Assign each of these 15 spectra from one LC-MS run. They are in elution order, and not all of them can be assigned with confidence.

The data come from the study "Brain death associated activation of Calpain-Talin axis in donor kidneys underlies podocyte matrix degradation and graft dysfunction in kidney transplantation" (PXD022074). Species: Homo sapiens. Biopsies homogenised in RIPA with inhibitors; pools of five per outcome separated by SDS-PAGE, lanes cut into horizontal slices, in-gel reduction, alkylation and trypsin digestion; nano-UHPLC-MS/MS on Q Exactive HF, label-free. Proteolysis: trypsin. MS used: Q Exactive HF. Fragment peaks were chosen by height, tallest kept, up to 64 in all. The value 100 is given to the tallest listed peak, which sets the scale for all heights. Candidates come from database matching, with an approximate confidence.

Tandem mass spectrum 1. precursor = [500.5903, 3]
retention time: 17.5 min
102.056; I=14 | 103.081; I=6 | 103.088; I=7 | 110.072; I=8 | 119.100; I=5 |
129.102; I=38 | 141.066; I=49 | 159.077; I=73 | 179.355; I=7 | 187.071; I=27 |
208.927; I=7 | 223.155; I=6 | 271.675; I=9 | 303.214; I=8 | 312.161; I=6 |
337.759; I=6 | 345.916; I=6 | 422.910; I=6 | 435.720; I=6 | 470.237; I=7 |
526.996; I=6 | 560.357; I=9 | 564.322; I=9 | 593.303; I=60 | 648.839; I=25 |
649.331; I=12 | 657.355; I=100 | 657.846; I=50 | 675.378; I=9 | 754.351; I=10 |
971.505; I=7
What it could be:
1. GEGERPAQN(deam)EKRK 85%
2. another sequence or form 15%
Bonds covered: 5 of 12
Ion assignments:
102.056,immonium E
129.102,y1-18
159.077,a2
187.071,b2
271.675,y4-18^2
303.214,y2
560.357,y4
564.322,y9^2
648.839,y11-17^2
657.355,y11^2
675.378,y5

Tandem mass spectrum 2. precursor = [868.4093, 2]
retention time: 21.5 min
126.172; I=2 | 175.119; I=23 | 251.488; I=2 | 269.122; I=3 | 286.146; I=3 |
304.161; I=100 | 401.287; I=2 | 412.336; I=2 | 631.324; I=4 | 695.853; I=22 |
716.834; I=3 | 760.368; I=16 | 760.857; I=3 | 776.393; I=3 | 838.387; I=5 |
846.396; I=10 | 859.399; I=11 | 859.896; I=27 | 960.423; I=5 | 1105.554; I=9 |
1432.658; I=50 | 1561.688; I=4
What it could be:
1. SEEERVTETQKN(deam)ER 99%
Bonds covered: 7 of 13
Ion assignments:
175.119,y1
286.146,y2-18
304.161,y2
631.324,y10^2
695.853,y11^2
716.834,b12^2
760.368,y12^2
776.393,y6
859.399,precursor-18^2
859.896,precursor-17^2
960.423,b8
1105.554,y9
1432.658,b12
1561.688,b13

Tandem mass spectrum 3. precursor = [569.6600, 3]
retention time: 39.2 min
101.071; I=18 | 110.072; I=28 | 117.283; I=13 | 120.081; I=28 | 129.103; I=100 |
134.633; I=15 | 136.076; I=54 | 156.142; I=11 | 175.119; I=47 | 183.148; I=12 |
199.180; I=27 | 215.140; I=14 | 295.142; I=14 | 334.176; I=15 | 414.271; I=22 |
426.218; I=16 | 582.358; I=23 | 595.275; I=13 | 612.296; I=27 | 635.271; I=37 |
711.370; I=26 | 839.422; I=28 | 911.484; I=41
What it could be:
1. KLSQPITVQVWNHR with an M+1 precursor 90%
Bonds covered: 5 of 13
Ion assignments:
101.071,immonium Q
110.072,immonium H
175.119,y1
426.218,y3
595.275,y4-17
612.296,y4
711.370,y5
839.422,y6

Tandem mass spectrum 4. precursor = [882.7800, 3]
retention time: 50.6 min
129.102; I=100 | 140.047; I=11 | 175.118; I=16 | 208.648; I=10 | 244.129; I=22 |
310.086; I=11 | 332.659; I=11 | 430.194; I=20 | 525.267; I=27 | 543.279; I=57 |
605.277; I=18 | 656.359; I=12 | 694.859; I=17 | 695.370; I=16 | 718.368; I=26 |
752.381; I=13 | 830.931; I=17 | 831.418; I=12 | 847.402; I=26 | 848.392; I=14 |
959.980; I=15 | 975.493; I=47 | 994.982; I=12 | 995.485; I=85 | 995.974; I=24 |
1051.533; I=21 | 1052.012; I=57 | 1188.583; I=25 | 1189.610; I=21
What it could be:
1. ADDKLIAEEGVDSLNVKELQAAC(cam)R with an M+2 precursor 70%
2. ADDKLIAEEGVDSLN(deam)VKELQAAC(cam)R with an M+1 precursor 15%
Ion assignments (first sequence):
175.118,y1
244.129,internal DK
430.194,b4
525.267,b5-18
543.279,b5
605.277,y5
656.359,b6
694.859,y12^2
718.368,y6
752.381,y13^2
847.402,y7
975.493,y8
994.982,y18^2
995.485,y18^2 isotope
1051.533,y19^2

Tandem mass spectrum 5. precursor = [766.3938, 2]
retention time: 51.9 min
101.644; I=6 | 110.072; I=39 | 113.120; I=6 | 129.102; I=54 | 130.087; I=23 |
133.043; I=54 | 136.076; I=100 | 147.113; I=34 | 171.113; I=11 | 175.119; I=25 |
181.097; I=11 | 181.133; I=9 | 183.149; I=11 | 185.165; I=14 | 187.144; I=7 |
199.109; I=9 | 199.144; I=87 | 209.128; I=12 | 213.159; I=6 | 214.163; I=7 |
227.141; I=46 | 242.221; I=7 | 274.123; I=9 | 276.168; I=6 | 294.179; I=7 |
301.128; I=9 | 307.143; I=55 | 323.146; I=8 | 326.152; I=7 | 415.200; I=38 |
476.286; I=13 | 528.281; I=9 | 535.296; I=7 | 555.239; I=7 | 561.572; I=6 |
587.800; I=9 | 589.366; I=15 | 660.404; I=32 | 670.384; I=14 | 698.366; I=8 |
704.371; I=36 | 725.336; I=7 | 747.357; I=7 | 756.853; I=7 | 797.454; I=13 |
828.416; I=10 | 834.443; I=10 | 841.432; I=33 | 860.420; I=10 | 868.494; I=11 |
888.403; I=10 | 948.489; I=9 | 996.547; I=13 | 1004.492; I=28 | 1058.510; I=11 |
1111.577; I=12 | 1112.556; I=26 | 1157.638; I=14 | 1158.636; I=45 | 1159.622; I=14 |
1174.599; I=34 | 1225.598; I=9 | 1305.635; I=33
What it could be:
1. (ac)-ALMGLYHGQVLC(cam)K 80%
2. another sequence or form 20%
Ion assignments:
110.072,immonium H
129.102,y1-18
130.087,y1-17
133.043,immonium C(cam)
136.076,immonium Y
147.113,y1
171.113,internal GL
185.165,internal VL-28
199.144,a2
209.128,b2-18
213.159,internal VL
227.141,b2
274.123,internal LC(cam)
301.128,internal YH
307.143,y2
323.146,internal HGQ
415.200,b4
528.281,b5
587.800,y10^2
704.371,y6
828.416,b7
841.432,y7
1004.492,y8
1112.556,b10
1174.599,y10
1305.635,y11

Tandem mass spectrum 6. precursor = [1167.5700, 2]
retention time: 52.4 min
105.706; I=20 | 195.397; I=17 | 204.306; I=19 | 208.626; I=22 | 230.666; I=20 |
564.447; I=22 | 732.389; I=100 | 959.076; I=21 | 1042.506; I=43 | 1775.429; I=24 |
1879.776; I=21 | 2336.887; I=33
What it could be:
1. GIDASDYQTVQIFYPSKDGTK with an M+1 precursor 55%
2. another sequence or form 45%
Ion assignments:
732.389,y7
1042.506,y9

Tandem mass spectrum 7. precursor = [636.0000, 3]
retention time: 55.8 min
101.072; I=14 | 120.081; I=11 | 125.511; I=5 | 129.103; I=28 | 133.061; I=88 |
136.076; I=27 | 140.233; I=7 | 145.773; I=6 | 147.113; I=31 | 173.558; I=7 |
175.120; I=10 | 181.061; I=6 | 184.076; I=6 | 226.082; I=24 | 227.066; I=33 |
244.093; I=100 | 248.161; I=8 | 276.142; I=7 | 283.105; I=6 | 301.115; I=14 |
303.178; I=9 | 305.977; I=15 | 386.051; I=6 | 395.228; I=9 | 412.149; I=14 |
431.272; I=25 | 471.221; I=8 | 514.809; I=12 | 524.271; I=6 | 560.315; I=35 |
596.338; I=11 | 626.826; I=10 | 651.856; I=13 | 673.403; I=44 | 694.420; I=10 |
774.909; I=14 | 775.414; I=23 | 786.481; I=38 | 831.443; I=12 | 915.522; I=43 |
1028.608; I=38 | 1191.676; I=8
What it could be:
1. DQLNDQYLELLEKQR with an M+1 precursor 99%
Bonds covered: 12 of 14
Ion assignments:
101.072,immonium Q
136.076,immonium Y
175.120,y1
226.082,b2-18
227.066,b2-17
244.093,b2
303.178,y2
431.272,y3
471.221,b4
514.809,y8^2
560.315,y4
596.338,y9^2
651.856,y10-17^2
673.403,y5
774.909,y12^2
775.414,y12^2 isotope
786.481,y6
831.443,y13^2
915.522,y7
1028.608,y8
1191.676,y9

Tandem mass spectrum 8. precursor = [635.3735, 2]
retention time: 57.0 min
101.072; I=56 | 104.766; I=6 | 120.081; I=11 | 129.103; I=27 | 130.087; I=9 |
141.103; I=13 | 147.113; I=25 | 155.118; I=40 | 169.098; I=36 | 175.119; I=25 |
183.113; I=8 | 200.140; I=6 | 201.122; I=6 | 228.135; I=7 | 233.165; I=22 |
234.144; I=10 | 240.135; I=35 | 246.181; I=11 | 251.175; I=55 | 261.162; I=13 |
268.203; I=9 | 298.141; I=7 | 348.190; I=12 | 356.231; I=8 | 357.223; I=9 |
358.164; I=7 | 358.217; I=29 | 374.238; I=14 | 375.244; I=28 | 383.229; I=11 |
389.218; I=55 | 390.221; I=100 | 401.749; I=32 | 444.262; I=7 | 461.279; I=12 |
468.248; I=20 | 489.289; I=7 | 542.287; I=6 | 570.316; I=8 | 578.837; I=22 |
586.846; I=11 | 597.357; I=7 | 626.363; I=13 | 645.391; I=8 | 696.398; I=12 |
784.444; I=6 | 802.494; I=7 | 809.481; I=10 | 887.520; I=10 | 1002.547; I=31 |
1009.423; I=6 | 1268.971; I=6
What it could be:
1. (+26)-LKDLEALLNSK 80%
2. another sequence or form 20%
Ion assignments:
129.103,y1-18
130.087,y1-17
147.113,y1
234.144,y2
251.175,b2-17
268.203,b2
348.190,y3
358.164,internal DLE
383.229,b3
444.262,y8^2
461.279,y4
626.363,precursor-18^2
645.391,y6
696.398,b6
809.481,b7
887.520,y8
1002.547,y9

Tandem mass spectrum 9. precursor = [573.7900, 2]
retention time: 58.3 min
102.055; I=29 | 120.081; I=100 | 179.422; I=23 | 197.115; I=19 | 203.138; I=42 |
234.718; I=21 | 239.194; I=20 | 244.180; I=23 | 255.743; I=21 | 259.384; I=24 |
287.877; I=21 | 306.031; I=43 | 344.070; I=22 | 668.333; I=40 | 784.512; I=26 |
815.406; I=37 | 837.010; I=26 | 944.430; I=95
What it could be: no confident match

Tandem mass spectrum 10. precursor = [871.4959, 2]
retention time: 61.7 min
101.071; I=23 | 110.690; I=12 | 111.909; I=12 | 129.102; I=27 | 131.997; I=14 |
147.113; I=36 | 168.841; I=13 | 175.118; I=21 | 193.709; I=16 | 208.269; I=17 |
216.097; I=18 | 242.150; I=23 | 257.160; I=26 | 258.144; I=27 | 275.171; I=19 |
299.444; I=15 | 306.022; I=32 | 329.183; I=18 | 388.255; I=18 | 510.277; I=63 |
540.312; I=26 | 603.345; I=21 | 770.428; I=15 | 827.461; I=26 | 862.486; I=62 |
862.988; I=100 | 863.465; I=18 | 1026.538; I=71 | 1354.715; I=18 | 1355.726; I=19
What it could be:
1. (ac)-IRIDSLSAQLSQLQK 75%
2. another sequence or form 25%
Ion assignments:
101.071,immonium Q
129.102,y1-18
147.113,y1
216.097,internal SQ
242.150,internal QL
257.160,y2-18
258.144,y2-17
275.171,y2
329.183,internal QLS
388.255,y3
540.312,b4
603.345,y5
827.461,b7
862.486,precursor-18^2
862.988,precursor-18^2 isotope

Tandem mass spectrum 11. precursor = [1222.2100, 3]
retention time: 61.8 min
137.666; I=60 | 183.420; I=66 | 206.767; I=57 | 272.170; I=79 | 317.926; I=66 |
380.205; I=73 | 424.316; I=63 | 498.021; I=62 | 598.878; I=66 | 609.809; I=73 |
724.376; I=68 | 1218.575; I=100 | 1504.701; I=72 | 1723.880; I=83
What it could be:
1. SSTTTC(cam)PEQDFFGGNFEDPVLDGPPQDDLSHPR with an M+2 precursor 55%
2. another sequence or form 45%
Ion assignments:
272.170,y2
609.809,y11^2
724.376,y6
1218.575,y11

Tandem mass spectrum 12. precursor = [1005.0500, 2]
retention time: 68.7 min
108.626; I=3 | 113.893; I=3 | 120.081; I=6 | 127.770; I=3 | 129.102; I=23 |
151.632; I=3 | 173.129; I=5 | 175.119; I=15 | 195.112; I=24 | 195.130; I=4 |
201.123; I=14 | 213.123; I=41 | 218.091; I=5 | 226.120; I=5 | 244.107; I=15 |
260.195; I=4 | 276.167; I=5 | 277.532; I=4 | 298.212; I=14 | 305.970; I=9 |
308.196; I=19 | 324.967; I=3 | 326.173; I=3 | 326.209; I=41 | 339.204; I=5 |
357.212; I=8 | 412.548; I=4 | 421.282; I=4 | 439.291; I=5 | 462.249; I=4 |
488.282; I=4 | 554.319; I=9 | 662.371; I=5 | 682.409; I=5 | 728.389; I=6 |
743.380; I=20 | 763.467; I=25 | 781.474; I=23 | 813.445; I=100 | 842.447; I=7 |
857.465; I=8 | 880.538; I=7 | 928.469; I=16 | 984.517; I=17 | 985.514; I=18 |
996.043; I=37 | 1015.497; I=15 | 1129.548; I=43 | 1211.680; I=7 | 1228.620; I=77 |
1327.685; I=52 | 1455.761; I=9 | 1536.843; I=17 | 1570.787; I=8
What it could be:
1. (ac)-LGILDKVVNSDPVEEAIR 80%
2. another sequence or form 20%
Ion assignments:
175.119,y1
195.112,b2-18
213.123,b2
298.212,a3
308.196,b3-18
326.173,internal PVE
326.209,b3
357.212,internal LDK
421.282,b4-18
439.291,b4
488.282,y4
554.319,b5
682.409,b6
728.389,y13^2
763.467,b7-18
781.474,b7
813.445,y7
842.447,y15^2
880.538,b8
928.469,y8
996.043,precursor-18^2
1015.497,y9
1129.548,y10
1228.620,y11
1327.685,y12
1455.761,y13
1570.787,y14

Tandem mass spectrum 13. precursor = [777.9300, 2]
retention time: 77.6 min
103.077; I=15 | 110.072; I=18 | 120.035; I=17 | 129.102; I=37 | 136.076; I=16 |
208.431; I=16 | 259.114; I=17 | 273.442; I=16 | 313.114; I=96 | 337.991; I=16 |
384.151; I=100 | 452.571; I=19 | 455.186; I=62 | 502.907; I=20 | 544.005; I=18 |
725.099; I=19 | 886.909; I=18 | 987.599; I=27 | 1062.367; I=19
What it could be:
1. (+26)-NDGAAILAAVSSIAQK 40%
2. another sequence or form 60%
Ion assignments:
129.102,y1-18
313.114,b3
384.151,b4
455.186,b5
987.599,y10

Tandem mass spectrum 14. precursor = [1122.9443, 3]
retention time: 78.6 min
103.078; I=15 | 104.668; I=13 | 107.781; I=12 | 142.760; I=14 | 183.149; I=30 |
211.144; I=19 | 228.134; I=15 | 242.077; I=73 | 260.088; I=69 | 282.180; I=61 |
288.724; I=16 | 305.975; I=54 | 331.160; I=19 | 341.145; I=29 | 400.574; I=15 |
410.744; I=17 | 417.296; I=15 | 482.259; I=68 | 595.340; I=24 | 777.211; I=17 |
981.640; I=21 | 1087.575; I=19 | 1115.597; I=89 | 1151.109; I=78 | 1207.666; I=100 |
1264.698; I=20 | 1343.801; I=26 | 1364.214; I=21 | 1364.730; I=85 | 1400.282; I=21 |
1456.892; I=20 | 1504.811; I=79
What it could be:
1. DGSVPLAAEILAGGC(cam)AGGSQVIFTNPLE(me)IVKIR 25%
2. DGSVPLAAEILAGGC(cam)AGGSQVIFTNPLEIVK(me)IR 10%
3. another sequence or form 65%
Ion assignments (first sequence):
183.149,internal PL-28
211.144,internal PL
228.134,internal QV
242.077,b3-18
260.088,b3
282.180,internal PLA
341.145,b4-18
482.259,internal PLAAE
595.340,internal PLAAEI
981.640,y8
1115.597,y21^2
1151.109,y22^2
1207.666,y23^2
1343.801,y11
1456.892,y12
1504.811,y29^2

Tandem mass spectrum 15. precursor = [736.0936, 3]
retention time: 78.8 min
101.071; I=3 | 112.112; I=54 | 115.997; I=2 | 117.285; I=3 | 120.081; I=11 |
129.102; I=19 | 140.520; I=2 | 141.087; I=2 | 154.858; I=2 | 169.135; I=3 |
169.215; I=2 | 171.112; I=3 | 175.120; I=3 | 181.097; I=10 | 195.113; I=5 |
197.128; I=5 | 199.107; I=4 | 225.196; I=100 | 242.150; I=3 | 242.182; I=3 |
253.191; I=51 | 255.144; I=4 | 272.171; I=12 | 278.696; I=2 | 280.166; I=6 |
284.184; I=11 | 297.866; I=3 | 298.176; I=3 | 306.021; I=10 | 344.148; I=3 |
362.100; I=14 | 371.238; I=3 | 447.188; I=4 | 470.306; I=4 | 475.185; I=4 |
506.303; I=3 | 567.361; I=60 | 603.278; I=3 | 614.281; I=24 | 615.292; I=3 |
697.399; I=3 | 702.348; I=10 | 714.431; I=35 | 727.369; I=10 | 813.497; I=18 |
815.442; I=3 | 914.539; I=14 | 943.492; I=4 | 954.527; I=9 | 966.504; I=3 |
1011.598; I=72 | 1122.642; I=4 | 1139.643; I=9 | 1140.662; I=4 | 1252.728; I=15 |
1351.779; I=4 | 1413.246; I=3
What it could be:
1. (+26)-LLMDDLKVLQPTVFPVVPR 90%
Bonds covered: 14 of 18
Ion assignments:
101.071,immonium Q
112.112,a1
120.081,immonium F
169.135,internal PV-28
171.112,internal PT-28
175.120,y1
181.097,internal PT-18
197.128,internal PV
199.107,internal PT
225.196,a2
242.150,internal LQ
253.191,b2
255.144,y2-17
272.171,y2
280.166,internal PTV-18
284.184,y5^2
298.176,internal PTV
362.100,internal MDD
371.238,y3
470.306,y4
475.185,internal LMDD
506.303,y9^2
567.361,y5
614.281,b5
697.399,b12^2
714.431,y6
727.369,b6
813.497,y7
914.539,y8
954.527,b8
1011.598,y9
1122.642,y10-17
1139.643,y10
1252.728,y11